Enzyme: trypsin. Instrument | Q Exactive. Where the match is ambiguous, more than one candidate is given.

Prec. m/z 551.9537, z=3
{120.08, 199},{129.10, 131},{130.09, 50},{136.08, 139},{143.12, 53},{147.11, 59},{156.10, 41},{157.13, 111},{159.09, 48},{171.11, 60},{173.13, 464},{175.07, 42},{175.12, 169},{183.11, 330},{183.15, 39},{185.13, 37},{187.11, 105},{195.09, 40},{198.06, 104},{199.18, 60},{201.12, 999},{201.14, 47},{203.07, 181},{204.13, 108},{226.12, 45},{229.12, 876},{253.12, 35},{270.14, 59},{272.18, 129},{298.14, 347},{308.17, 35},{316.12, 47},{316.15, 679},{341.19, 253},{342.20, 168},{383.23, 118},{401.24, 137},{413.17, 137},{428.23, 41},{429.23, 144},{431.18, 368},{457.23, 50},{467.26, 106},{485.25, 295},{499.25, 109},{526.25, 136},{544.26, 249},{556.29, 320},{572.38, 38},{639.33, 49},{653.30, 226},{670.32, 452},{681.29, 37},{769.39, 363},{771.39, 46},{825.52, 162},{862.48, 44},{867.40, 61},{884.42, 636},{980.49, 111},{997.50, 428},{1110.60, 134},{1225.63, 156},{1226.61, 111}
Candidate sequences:
1) IDSIDILDVNAGSHGK | high
Elemental formula: C70H116N20O26
Theoretical neutral mass: 1652.8370 Da
Intensity explained: 75%
Cleavages seen: 14 of 15
Residues whose order the peaks leave open: I1-D2
Fragment assignments:
{120.08, 199} n/a,{129.10, 131} y(1)-H2O,{130.09, 50} y(1)-NH3,{136.08, 139} n/a,{143.12, 53} n/a,{147.11, 59} y(1),{156.10, 41} n/a,{157.13, 111} n/a,{159.09, 48} n/a,{171.11, 60} n/a,{173.13, 464} n/a,{175.07, 42} int(DS-CO),{175.12, 169} n/a,{183.11, 330} n/a,{183.15, 39} n/a,{185.13, 37} n/a,{187.11, 105} y(2)-NH3,{195.09, 40} int(HG),{198.06, 104} n/a,{199.18, 60} n/a,{201.12, 999} a(2),{201.14, 47} n/a,{203.07, 181} int(DS),{204.13, 108} y(2),{226.12, 45} n/a,{229.12, 876} b(2),{253.12, 35} n/a,{270.14, 59} n/a,{272.18, 129} n/a,{298.14, 347} b(3)-H2O,{308.17, 35} n/a,{316.12, 47} n/a,{316.15, 679} b(3),{341.19, 253} y(3),{342.20, 168} int(IDI),{383.23, 118} n/a,{401.24, 137} a(4),{413.17, 137} n/a,{428.23, 41} y(4),{429.23, 144} b(4),{431.18, 368} int(DSID),{457.23, 50} int(DILD),{467.26, 106} n/a,{485.25, 295} y(5),{499.25, 109} y(10) 2+,{526.25, 136} b(5)-H2O,{544.26, 249} b(5),{556.29, 320} y(6),{572.38, 38} n/a,{639.33, 49} b(6)-H2O,{653.30, 226} y(7)-NH3,{670.32, 452} y(7),{681.29, 37} n/a,{769.39, 363} y(8),{771.39, 46} n/a,{825.52, 162} n/a,{862.48, 44} n/a,{867.40, 61} y(9)-NH3,{884.42, 636} y(9),{980.49, 111} y(10)-NH3,{997.50, 428} y(10),{1110.60, 134} y(11),{1225.63, 156} y(12),{1226.61, 111} b(12)